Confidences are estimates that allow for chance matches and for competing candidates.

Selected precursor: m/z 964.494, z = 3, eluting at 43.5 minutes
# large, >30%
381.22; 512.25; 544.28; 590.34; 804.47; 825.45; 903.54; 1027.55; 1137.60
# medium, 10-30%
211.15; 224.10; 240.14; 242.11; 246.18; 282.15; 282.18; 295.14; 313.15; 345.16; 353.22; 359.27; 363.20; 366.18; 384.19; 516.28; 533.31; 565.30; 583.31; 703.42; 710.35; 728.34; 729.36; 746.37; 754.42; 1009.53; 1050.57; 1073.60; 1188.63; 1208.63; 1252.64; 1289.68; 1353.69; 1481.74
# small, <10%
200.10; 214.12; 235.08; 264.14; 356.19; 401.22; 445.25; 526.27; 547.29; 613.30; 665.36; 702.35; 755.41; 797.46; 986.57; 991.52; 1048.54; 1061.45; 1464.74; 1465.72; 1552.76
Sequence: TTPPSVYPLAPGSAAQTN(deam)SM(ox)VTLGC(pam)LVK [99%]
Formula: C126H207N31O42S2
Bond coverage: 16 of 27
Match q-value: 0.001
Order not shown by the fragments: T1-V6, P8-A10, P11-A14, V27-K28
Matched peaks: internal AQ at 200.10; internal PL at 211.15; internal PGS-H2O at 224.10; internal SM(ox) at 235.08; internal PGS at 242.11; y2 at 246.18; b3-H2O at 282.15; internal PLA at 282.18; internal APGS at 313.15; internal LGC(pam) at 345.16; y3 at 359.27; internal PPSV at 381.22; internal PGSAA at 384.19; internal YPLA at 445.25; internal PGSAAQ at 512.25; y4-NH3 at 516.28; y4 at 533.31; internal PPSVY at 544.28; b6-H2O at 565.30; b6 at 583.31; y5 at 590.34; y6 at 703.42; b7 at 746.37; y7 at 804.47; y8 at 903.54; y9-CH4SO at 986.57; b10-H2O at 1009.53; b10 at 1027.55; y9 at 1050.57; y10-CH4SO at 1073.60; y10 at 1137.60; y11-CH4SO at 1188.63; y11 at 1252.64; y12-CH4SO at 1289.68; y12 at 1353.69; y13 at 1481.74; y14 at 1552.76

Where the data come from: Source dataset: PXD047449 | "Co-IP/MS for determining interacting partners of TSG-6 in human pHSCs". Sample origin: Homo sapiens. Experimental condition: material: primary hepatic stellate cells; treatment: vehicle (PBS); time: 2 h; extract: anti-His tag co-immunoprecipitation. Protease used: trypsin. Spectra were acquired by HCD fragmentation; the instrument was Orbitrap Fusion.